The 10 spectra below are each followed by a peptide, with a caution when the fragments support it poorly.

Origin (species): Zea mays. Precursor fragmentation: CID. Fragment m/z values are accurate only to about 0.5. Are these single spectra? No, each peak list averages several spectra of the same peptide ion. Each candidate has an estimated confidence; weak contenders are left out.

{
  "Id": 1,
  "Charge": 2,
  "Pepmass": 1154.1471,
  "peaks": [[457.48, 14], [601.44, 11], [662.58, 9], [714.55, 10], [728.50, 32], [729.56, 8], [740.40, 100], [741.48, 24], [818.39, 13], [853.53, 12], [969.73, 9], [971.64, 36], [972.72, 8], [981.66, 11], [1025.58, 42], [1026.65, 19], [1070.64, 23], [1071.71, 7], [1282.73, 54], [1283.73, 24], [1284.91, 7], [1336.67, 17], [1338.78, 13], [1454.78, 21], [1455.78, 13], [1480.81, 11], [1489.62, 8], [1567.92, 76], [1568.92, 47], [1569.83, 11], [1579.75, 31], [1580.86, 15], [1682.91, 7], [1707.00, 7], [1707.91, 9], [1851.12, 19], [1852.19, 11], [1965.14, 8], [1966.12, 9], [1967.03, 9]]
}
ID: [+229.1629]-INPADIGDIVVGTVLGPGSQR
Confidence in the match: 99%
Formula: C98[13C]4H172N27[15N]O32
Fragment ions: 457.48 b2, 601.44 y6, 714.55 y7, 740.40 b5, 741.48 b5 iso1, 853.53 b6, 971.64 y10, 972.72 y10 iso1, 1025.58 b8, 1026.65 b8 iso1, 1070.64 y11, 1071.71 y11 iso1, 1282.73 y13, 1283.73 y13 iso1, 1336.67 b11, 1454.78 y15, 1455.78 y15 iso1, 1567.92 y16, 1568.92 y16 iso1, 1682.91 y17, 1707.00 b15, 1707.91 b15 iso1, 1851.12 y19, 1852.19 y19 iso1, 1965.14 y20, 1966.12 y20 iso1

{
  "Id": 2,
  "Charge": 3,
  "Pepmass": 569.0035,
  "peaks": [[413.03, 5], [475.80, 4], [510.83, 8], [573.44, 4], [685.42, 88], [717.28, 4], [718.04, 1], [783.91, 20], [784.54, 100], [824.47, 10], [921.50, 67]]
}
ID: [+229.1629]-ATGLLVPGIASHSPR
Confidence in the match: 90%
Formula: C73[13C]4H130N21[15N]O21
Fragment ions: 413.03 y8²⁺, 510.83 y10²⁺, 685.42 b5, 717.28 b13²⁺, 784.54 b6, 824.47 y8, 921.50 y9

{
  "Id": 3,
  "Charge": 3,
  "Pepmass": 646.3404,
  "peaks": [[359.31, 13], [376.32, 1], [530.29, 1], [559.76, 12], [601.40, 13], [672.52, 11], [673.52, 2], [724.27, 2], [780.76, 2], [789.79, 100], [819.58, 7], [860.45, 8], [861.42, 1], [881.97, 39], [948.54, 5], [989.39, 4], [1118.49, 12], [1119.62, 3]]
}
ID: [+229.1629]-VDTSDLEEFAELLAR
Confidence in the match: 90%
Formula: C82[13C]4H138N19[15N]O30
Fragment ions: 359.31 y3, 559.76 b8²⁺, 601.40 y5, 672.52 y6, 673.52 y6 iso1, 789.79 b12²⁺, 819.58 y7, 860.45 b6, 861.42 b6 iso1, 881.97 b14²⁺, 948.54 y8, 989.39 b7, 1118.49 b8, 1119.62 b8 iso1

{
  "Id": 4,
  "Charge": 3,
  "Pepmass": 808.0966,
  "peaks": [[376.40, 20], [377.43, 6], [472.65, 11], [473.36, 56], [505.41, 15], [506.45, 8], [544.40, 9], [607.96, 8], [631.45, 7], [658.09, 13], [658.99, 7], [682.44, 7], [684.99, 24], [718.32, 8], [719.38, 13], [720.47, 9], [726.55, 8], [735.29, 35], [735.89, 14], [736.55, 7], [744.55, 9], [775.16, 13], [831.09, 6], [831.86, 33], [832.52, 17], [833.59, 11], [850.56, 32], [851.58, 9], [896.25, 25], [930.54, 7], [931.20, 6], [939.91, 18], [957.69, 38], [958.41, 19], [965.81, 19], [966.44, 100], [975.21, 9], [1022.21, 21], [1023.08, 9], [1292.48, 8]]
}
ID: [+229.1629]-DGTLAYVEDVAEGLESAPK[+229.1629]
Confidence in the match: 90%
Formula: C101[13C]8H174N22[15N]2O37
Fragment ions: 376.40 y1, 377.43 y1 iso1, 473.36 y2, 544.40 y3, 631.45 y4, 682.44 b11²⁺, 831.86 b14²⁺, 850.56 b6, 851.58 b6 iso1, 930.54 y7, 931.20 b16-H2O²⁺, 939.91 b16²⁺, 966.44 b17-H2O²⁺

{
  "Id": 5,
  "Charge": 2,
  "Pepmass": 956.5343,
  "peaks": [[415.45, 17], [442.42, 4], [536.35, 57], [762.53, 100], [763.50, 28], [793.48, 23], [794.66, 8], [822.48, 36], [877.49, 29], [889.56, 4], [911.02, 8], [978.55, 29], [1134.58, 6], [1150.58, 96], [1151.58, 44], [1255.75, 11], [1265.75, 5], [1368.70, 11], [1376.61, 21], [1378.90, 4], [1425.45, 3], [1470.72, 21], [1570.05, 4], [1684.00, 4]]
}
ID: [+229.1629]-NVTNYITDIIC[+57.0215]K[+229.1629]
Confidence in the match: 90%
Formula: C79[13C]8H144N18[15N]2O25S
Fragment ions: 415.45 a2, 536.35 y2, 762.53 y4, 763.50 y4 iso1, 793.48 a5, 877.49 y5, 978.55 y6, 1150.58 b8, 1151.58 b8 iso1, 1368.70 y9, 1376.61 b10

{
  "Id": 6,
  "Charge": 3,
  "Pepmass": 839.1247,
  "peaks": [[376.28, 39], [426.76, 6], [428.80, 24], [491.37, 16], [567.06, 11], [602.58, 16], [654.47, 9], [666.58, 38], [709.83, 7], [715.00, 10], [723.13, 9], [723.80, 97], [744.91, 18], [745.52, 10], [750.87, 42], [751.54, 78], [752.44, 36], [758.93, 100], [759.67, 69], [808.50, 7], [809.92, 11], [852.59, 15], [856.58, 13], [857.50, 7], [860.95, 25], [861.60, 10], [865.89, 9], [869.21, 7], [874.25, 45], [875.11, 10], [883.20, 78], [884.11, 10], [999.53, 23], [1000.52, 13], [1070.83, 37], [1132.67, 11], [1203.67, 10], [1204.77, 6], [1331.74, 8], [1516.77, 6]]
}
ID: [+229.1629]-LLREDYLAQNAFTPYDK[+229.1629]
Confidence in the match: 99%
Formula: C110[13C]8H181N25[15N]2O33
Fragment ions: 376.28 y1, 426.76 y5²⁺, 428.80 b5²⁺, 491.37 y2, 567.06 b7²⁺, 602.58 b8²⁺, 654.47 y3, 666.58 b9²⁺, 723.80 b10²⁺, 751.54 y4, 752.44 y4 iso1, 758.93 b11²⁺, 852.59 y5, 856.58 b5, 857.50 b5 iso1, 874.25 b13-H2O²⁺, 883.20 b13²⁺, 999.53 y6, 1000.52 y6 iso1, 1070.83 b16²⁺ or y7, 1132.67 b7, 1203.67 b8, 1204.77 b8 iso1, 1331.74 b9, 1516.77 b11

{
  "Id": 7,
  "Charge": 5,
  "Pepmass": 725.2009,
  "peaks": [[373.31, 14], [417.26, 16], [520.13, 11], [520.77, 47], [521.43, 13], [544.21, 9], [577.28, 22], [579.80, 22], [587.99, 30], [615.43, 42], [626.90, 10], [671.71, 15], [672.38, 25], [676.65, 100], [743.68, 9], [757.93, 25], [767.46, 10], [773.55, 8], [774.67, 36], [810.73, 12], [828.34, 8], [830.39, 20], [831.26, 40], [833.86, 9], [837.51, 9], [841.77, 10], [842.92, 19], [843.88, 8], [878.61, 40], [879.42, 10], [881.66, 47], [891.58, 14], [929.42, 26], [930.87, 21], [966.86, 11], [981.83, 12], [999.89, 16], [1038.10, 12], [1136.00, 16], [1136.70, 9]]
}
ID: [+229.1629]-MGAPPK[+229.1629]PDVPVITPQELAEADGILFGFPTR
Confidence in the match: 90%
Formula: C161[13C]8H267N37[15N]2O46S
Fragment ions: 373.31 y3, 577.28 y5, 626.90 b8²⁺, 676.65 b9²⁺, 774.67 b11²⁺, 831.26 b12²⁺, 837.51 y7, 881.66 b13²⁺, 981.83 y18²⁺, 1038.10 y19²⁺, 1136.00 y21²⁺

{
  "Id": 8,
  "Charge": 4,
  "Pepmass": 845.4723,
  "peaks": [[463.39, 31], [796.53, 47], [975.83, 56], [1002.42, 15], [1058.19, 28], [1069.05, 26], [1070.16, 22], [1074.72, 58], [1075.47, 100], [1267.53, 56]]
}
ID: [+229.1629]-C[+57.0215]VK[+229.1629]PPIIYGDVSRPNPMTVFWSK[+229.1629]
Confidence in the match: 60%
Fragment ions: 463.39 y2, 796.53 y4 or y11²⁺, 975.83 y15²⁺, 1069.05 b15-H2O²⁺, 1267.53 y20²⁺

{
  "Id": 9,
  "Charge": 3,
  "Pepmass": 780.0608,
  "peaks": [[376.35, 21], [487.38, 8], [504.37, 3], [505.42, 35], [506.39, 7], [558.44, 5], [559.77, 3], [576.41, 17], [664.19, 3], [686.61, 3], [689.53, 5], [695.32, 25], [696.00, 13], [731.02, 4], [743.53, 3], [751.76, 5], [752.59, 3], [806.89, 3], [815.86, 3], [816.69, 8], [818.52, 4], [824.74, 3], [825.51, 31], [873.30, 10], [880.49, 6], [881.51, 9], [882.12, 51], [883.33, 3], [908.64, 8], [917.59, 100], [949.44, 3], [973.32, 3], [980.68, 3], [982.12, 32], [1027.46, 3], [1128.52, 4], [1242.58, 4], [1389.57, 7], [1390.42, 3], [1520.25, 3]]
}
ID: [+229.1629]-EFSGTEFTNFMELAEK[+229.1629]
Confidence in the match: 99%
Formula: C100[13C]8H162N20[15N]2O33S
Fragment ions: 376.35 y1, 487.38 y2-H2O, 505.42 y2, 506.39 b2, 558.44 y3-H2O, 576.41 y3, 686.61 b10-H2O²⁺, 689.53 y4, 695.32 b10²⁺, 816.69 b12-H2O²⁺, 818.52 y5, 825.51 b12²⁺, 873.30 y13²⁺ or b13-H2O²⁺, 880.49 b6, 882.12 b13²⁺, 949.44 y6, 982.12 b15²⁺, 1027.46 b7, 1128.52 b8, 1242.58 b9, 1389.57 b10, 1390.42 b10 iso1

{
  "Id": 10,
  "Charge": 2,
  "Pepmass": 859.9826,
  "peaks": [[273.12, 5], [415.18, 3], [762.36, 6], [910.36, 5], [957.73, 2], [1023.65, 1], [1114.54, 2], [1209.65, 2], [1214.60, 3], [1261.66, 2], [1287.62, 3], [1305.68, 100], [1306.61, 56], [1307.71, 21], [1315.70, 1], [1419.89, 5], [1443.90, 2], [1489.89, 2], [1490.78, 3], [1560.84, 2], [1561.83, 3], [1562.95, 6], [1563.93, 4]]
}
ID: [+229.1629]-AIPWIFAWTQTR
Confidence in the match: 90%
Formula: C81[13C]4H124N19[15N]O18
Fragment ions: 273.12 a1, 762.36 y6, 1214.60 b8, 1287.62 y10-H2O, 1305.68 y10, 1306.61 y10 iso1, 1315.70 b9, 1443.90 b10